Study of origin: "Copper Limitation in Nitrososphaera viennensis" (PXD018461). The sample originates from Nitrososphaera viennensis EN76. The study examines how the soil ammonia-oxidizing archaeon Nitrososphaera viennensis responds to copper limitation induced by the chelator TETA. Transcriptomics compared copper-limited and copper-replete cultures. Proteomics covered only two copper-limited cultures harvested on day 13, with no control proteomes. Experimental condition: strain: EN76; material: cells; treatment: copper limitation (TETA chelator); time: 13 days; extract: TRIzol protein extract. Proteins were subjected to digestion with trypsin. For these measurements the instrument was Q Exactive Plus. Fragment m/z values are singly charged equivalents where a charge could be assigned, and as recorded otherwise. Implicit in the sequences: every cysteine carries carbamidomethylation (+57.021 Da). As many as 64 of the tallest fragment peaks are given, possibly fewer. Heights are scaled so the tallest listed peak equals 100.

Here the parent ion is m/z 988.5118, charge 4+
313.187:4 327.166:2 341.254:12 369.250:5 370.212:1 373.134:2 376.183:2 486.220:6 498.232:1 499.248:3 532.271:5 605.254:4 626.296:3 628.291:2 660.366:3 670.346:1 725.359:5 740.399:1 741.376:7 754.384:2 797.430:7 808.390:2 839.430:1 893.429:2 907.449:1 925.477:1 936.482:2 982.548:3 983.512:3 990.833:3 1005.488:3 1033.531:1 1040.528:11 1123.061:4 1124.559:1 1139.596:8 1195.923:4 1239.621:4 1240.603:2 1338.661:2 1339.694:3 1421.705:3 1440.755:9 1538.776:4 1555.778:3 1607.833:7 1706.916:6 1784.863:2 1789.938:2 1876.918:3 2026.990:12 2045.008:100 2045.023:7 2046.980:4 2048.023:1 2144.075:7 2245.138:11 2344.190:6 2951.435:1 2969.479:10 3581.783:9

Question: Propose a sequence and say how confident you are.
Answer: IAAIGGEELKPQGSQQVTVPAGTYDTTVVGWHKGVDNK, probability 0.99

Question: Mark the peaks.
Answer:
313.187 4 int AAIG
327.166 2 int PAGT
341.254 12 a4
369.250 5 b4
370.212 1 ?
373.134 2 int GGEE
376.183 2 y3
486.220 6 ?
498.232 1 int PQGSQ
499.248 3 ?
532.271 5 y5
605.254 4 int PAGTYD
626.296 3 ?
628.291 2 ?
660.366 3 y6
670.346 1 ?
725.359 5 ?
740.399 1 b15++
741.376 7 b8
754.384 2 ?
797.430 7 y7
808.390 2 ?
839.430 1 ?
893.429 2 ?
907.449 1 ?
925.477 1 ?
936.482 2 ?
982.548 3 b10
983.512 3 y8
990.833 3 ?
1005.488 3 ?
1033.531 1 ?
1040.528 11 y9
1123.061 4 y21++
1124.559 1 ?
1139.596 8 y10
1195.923 4 ?
1239.621 4 ?
1240.603 2 ?
1338.661 2 ?
1339.694 3 y12
1421.705 3 ?
1440.755 9 y13
1538.776 4 y14-NH3
1555.778 3 y14
1607.833 7 b16
1706.916 6 b17
1784.863 2 ?
1789.938 2 b18-H2O
1876.918 3 y17
2026.990 12 y19-H2O
2045.008 100 y19
2045.023 7 ?
2046.980 4 ?
2048.023 1 ?
2144.075 7 y20
2245.138 11 y21
2344.190 6 y22
2951.435 1 y28-H2O
2969.479 10 y28
3581.783 9 ?

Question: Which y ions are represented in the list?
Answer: y3, y5, y6, y7, y8, y9, y10, y12, y13, y14, y17, y19, y20, y21, y22 and y28.

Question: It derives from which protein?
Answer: Uncharacterized protein (NVIE_027290, A0A060HPE4), residues 241 to 278.

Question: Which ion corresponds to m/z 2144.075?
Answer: m/z 2144.075 corresponds to y20, i.e. the last 20 residues (VPAGTYDTTVVGWHKGVDNK), charge 1+.